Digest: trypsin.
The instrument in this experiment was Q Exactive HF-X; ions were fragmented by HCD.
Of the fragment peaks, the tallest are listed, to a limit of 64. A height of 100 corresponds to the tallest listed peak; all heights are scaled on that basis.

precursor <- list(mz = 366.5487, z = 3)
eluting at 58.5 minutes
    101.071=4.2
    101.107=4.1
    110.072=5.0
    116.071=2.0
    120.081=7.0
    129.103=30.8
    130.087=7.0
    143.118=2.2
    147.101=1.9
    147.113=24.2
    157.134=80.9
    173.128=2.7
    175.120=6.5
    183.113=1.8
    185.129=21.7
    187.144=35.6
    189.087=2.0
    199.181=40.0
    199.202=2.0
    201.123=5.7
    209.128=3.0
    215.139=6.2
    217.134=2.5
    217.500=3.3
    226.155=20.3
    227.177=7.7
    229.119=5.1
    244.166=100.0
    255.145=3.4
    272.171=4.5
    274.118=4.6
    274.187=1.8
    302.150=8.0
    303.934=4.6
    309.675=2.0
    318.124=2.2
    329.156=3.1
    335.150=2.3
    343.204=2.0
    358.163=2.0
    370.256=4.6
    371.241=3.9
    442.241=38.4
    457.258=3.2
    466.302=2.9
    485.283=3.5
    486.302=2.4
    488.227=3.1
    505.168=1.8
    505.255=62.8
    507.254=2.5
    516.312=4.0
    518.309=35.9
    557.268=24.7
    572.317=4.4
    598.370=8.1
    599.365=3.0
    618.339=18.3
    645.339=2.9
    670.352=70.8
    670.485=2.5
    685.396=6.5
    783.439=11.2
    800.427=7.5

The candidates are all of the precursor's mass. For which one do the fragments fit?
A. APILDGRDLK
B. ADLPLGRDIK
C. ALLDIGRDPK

Candidate C, ALLDIGRDPK. Per candidate, the matched b and y ions number 1 for A, 1 for B and 8 for C.

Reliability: secure, 99%
Fragment matches:
- y1, 147.11
- y2, 244.17
- y5, 572.32
- y6, 685.40
- y6++, 343.20
- y7, 800.43
- y8++, 457.26
- b2, 185.13
- y1-H2O, 129.10
- y1-NH3, 130.09
- y2-H2O, 226.16
- a2, 157.13
- internal-GRD, 329.16
- internal-DIGR, 442.24
- immonium K, 101.11